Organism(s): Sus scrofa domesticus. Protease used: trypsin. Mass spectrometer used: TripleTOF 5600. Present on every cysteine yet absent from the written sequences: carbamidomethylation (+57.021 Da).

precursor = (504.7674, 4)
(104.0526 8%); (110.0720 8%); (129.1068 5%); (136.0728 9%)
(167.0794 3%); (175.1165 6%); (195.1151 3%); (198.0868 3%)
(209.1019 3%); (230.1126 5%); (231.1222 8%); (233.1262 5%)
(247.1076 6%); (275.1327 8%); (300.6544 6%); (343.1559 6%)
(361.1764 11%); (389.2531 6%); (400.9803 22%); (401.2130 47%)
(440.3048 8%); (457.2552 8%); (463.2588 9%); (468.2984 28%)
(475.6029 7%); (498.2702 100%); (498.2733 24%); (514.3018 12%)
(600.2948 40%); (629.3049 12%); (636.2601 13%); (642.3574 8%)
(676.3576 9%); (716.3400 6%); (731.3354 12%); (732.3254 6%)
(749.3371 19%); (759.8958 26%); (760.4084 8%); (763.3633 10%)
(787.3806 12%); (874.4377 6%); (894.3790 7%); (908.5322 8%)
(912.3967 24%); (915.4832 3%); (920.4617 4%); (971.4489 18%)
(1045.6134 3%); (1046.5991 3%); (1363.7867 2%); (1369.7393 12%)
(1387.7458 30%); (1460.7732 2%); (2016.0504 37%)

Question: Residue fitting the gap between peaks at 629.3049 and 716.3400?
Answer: The residue matching the gap of 87.0351 is serine (S), residue mass 87.0320.

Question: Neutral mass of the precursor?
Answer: First m/z − 1.00728, then × 4: 2015.040 Da.

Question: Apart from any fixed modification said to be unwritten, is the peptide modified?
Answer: No reportable modification.

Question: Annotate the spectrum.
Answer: y1 = 175.1165; y3 = 401.2130; y4 = 498.2702; y5 = 629.3049; y6 = 716.3400; y7 = 787.3806; y9 = 971.4489; b4 = 468.2984; b8 = 908.5322; b13 = 1387.7458; b13+++ = 463.2588; b14++ = 759.8958; b9-H2O++ = 514.3018; b12-NH3++ = 642.3574; b13-H2O = 1369.7393; precursor = 2016.0504; int PP = 195.1151; imm. M = 104.0526; imm. H = 110.0720

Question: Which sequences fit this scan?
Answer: RPTLPTNKHPSASMPPER
Probability correct: 0.99
Alternative assignments: -

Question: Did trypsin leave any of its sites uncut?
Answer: Count: 1. Location: after K8.

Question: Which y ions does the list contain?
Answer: y1, y3, y4, y5, y6, y7 and y9.

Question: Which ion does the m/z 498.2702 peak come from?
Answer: The ion observed at m/z 498.2702 is y4. It represents the last 4 residues (PPER), charge 1+.

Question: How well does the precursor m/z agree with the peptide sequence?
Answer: Taking 504.7665 as the calculated m/z, the error equals +1.7 ppm.